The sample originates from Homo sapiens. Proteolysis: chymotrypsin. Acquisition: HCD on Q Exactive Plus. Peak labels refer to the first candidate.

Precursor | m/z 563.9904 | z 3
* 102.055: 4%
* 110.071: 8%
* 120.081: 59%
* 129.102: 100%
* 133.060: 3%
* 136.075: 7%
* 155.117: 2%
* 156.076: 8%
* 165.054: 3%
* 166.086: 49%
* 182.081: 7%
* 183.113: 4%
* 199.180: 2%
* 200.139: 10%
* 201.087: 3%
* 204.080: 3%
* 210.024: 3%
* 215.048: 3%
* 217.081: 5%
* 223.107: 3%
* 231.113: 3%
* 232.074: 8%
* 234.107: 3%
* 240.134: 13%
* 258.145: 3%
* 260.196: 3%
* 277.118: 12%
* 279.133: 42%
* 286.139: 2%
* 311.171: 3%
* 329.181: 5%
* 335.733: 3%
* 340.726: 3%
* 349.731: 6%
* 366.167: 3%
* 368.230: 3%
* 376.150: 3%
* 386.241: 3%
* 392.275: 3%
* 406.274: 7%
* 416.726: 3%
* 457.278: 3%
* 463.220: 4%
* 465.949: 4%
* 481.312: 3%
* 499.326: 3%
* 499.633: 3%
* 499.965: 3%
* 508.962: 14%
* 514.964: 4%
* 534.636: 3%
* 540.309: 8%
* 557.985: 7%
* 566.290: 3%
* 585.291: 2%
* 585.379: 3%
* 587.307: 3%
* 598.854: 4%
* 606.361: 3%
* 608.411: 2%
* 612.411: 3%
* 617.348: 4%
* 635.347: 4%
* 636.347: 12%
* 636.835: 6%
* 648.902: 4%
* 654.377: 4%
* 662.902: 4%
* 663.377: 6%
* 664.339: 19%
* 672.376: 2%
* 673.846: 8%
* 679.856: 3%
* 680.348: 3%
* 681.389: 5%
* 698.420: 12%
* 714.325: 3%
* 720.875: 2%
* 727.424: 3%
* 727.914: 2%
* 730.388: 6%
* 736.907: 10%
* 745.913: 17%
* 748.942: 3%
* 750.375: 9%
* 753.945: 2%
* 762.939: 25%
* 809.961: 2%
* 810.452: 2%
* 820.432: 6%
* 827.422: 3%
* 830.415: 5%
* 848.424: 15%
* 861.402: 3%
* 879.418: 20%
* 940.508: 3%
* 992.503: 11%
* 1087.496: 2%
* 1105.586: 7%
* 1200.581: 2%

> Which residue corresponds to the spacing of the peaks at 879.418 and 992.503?
A gap of 113.085 fits leucine or isoleucine (L/I), residue mass 113.084.

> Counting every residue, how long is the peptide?
The peptide is 14 residues long.

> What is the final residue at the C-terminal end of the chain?
It is phenylalanine (F).

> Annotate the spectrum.
y1 166.086; y3 366.167; y5 635.347; y6 750.375; y7 879.418; y8 992.503; y9 1105.586; y10++ 617.348; y11++ 681.389; y12++ 745.913; y13++ 809.961; y13+++ 540.309; b2 200.139; b3 329.181; b4 457.278; b6++ 349.731; b7++ 406.274; b10++ 606.361; b11++ 662.902; b12++ 698.420; b13++ 762.939; y2-H2O 277.118; y7-H2O 861.402; y12-H2O++ 736.907; b2-NH3 183.113; b3-H2O 311.171; b6-H2O++ 340.726; p-H2O+++ 557.985; internal-AE 201.087; internal-KE-H2O 240.134; internal-KE 258.145; internal-KEK-H2O 368.230; internal-KEK 386.241; internal-EKKL 499.326; imm(E) 102.055; imm(F) 120.081

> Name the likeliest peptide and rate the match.
  AKEKKLLEDRIAEF (0.99)